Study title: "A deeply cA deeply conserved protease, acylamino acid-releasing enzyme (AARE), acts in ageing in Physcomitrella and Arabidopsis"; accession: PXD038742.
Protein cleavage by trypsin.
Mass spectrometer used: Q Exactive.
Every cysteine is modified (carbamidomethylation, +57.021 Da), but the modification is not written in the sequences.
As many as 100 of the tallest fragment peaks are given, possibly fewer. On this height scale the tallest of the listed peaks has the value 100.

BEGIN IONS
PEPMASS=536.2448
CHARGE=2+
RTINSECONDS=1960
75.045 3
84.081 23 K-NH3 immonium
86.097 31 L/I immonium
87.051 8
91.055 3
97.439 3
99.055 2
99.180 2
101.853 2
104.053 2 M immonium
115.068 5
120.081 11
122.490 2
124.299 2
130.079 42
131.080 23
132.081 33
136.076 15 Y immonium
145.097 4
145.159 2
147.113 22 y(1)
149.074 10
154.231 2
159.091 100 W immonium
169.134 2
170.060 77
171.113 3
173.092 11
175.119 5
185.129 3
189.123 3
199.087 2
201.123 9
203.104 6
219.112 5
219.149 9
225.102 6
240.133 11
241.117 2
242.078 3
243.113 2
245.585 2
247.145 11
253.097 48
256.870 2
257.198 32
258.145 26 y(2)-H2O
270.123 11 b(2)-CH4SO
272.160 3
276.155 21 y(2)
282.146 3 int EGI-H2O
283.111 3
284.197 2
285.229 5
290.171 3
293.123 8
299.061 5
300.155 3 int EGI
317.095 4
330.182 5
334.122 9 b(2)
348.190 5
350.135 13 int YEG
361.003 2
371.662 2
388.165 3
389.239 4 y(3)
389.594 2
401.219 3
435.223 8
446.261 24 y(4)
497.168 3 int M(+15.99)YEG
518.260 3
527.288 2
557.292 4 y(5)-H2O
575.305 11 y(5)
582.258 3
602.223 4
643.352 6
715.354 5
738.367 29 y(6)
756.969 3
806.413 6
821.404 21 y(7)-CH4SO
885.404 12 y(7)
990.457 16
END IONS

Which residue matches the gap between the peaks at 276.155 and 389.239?
Spacing 113.084 -> leucine or isoleucine (L/I), residue mass 113.084.

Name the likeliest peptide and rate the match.
1. WM(+15.99)YEGIEK - near certain, 99%

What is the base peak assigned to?
Peak at m/z 159.091, assigned W immonium: the immonium ion of tryptophan.